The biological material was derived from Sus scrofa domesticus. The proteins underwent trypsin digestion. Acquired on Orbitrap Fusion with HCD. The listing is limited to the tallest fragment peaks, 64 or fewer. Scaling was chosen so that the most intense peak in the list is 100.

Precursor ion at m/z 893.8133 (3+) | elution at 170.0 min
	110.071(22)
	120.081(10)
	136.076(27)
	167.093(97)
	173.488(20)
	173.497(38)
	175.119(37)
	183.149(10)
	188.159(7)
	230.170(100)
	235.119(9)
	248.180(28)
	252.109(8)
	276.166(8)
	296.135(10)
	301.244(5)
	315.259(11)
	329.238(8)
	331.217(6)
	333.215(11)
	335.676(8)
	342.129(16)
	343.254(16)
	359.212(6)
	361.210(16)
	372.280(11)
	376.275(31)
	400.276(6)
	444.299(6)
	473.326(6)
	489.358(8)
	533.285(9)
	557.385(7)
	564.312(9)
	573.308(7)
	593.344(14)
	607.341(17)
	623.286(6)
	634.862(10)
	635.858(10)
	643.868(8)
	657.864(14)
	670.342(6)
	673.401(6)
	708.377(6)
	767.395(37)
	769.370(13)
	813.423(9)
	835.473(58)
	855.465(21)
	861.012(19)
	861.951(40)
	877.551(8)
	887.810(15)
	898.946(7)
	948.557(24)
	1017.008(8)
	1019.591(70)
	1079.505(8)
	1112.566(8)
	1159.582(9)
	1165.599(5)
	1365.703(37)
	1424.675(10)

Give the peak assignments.
175.12 -> y1 +R, 276.17 -> y2 +T, 855.47 -> y7, 1112.57 -> y10 +AAD, 1365.70 -> y13 +PGV, 343.25 -> b1 +(+229.16)-L, 444.30 -> b2 +T, 557.39 -> b3 +L, 835.47 -> b5 +YD, 948.56 -> b6 +I, 1019.59 -> b7 +A, 607.34 -> b8(2+) +H(+57.02), 657.86 -> b9(2+) +T, 315.26 -> a1, 887.81 -> parent-18(3+), 110.07 -> imm H, 136.08 -> imm Y, 230.17 -> intact tag

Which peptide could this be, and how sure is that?
(+229.16)-LTLYDIAH(+57.02)TPGVAADLSHIETR (probable)